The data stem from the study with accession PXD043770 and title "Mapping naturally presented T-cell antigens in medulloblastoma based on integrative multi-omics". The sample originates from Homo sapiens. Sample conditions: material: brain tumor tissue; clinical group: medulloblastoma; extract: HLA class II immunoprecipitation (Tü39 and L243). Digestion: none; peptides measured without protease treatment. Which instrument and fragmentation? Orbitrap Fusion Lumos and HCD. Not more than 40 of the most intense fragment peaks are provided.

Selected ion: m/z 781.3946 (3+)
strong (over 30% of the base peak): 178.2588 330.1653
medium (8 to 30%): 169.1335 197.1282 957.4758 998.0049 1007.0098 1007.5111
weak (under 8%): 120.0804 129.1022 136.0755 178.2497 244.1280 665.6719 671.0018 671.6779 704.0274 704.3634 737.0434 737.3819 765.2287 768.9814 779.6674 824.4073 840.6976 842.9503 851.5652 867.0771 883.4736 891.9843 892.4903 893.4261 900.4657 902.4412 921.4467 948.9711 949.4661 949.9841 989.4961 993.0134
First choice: DDGTGQKQIWRIEGSNKVPVD
Estimated probability: 0.60
Peak identities: 330.1653 is y(3), 893.4261 is b(16)^2+, 957.4758 is b(17)^2+, 1007.0098 is b(18)^2+, 948.9711 is b(17)-17^2+, 998.0049 is b(18)-18^2+, 949.4661 is b(17)-17^2+ iso1, 1007.5111 is b(18)^2+ iso1